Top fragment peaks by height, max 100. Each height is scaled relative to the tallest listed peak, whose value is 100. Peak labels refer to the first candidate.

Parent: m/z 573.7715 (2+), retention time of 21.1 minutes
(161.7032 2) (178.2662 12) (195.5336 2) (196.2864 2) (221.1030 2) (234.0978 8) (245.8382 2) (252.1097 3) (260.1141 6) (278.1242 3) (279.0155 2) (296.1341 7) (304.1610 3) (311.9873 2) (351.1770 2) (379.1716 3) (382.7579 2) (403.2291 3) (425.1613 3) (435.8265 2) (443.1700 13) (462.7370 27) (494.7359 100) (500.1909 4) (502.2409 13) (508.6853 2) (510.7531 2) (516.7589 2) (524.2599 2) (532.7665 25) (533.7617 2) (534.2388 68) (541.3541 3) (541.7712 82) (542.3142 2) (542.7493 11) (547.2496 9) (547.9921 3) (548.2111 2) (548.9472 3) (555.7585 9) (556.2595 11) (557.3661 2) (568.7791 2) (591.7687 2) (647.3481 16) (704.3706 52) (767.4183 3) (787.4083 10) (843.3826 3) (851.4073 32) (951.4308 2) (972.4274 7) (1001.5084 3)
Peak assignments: 278.1242: b3-H2O; 296.1341: b3; 304.1610: y2; 379.1716: b4-CH4SO; 403.2291: y3; 425.1613: b4-H2O; 443.1700: b4; 462.7370: y8-CH4SO++; 494.7359: y8++; 500.1909: b5; 541.7712: p-CH4SO++; 647.3481: y5; 704.3706: y6; 787.4083: y7-CH4SO; 843.3826: b8; 851.4073: y7; 972.4274: b9
Suggested sequence: GTHM(ox)GPFVER [0.99]
Chemical formula: C49H75N15O15S
Precursor error: -0.3 ppm
Explained intensity: 62%
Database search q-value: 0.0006
Measured neutral mass: 1145.528 Da
Order not shown by the fragments: G1-T2, P6-F7

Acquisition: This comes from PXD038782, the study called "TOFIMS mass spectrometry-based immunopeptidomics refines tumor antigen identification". This sample is of Homo sapiens origin. The study implements ion mobility timsTOF mass spectrometry for immunopeptidomics of HLA-presented peptides and compares it with orbitrap-based immunopeptidomics on benign and malignant primary samples of solid tissue and hematological origin. Benign tissue immunopeptidomes were used to build reference databases and to identify tumor antigens. No protease digestion was performed before the peptides were measured. Ion dissociation was performed by CID.